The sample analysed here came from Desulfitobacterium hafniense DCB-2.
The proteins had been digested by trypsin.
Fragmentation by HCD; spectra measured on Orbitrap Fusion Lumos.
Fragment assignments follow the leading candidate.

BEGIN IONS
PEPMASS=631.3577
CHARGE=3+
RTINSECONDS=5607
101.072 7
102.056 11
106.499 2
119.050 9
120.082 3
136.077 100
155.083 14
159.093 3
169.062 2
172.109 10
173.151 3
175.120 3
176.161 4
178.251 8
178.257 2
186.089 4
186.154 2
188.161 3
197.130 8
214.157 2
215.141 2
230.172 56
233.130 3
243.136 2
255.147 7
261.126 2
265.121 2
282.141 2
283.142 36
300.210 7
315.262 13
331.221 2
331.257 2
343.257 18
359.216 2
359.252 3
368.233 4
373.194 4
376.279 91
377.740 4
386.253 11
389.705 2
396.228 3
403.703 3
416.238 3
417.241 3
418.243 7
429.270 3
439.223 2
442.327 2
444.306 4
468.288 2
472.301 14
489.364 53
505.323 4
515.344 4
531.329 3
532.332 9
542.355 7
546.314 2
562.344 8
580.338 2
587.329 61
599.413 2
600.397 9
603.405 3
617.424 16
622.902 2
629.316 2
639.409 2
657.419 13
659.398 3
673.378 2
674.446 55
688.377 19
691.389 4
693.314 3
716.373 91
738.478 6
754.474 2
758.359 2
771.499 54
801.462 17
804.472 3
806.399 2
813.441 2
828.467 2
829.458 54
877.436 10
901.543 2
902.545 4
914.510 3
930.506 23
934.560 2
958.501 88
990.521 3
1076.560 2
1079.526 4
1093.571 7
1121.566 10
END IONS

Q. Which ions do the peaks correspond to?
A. 101.072: Imm-Q | 102.056: Imm-E | 136.077: Imm-Y | 155.083: internal PG | 186.089: internal GQ | 215.141: internal EL-CO | 230.172: cleaved tag | 233.130: internal YP-CO | 243.136: internal EL | 261.126: internal YP | 283.142: internal PGQ | 315.262: a1 | 343.257: b1 | 359.252: y1-NH3 | 376.279: y1 | 377.740: y5-NH3^2+ | 386.253: y5^2+ | 396.228: internal PGQI | 444.306: a2 | 472.301: b2 | 489.364: y2 | 580.338: y8-NH3^2+ | 587.329: b3 | 599.413: y3-H2O | 600.397: y3-NH3 | 617.424: y3 | 657.419: y4-NH3 | 674.446: y4 | 688.377: a4 | 716.373: b4 | 754.474: y5-NH3 | 771.499: y5 | 801.462: a5 | 829.458: b5 | 930.506: a6 | 934.560: y6 | 958.501: b6 | 1093.571: a7 | 1121.566: b7

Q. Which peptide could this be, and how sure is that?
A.
1) (+229.16)-IEDELEYPGQIK(+229.16), probability 99%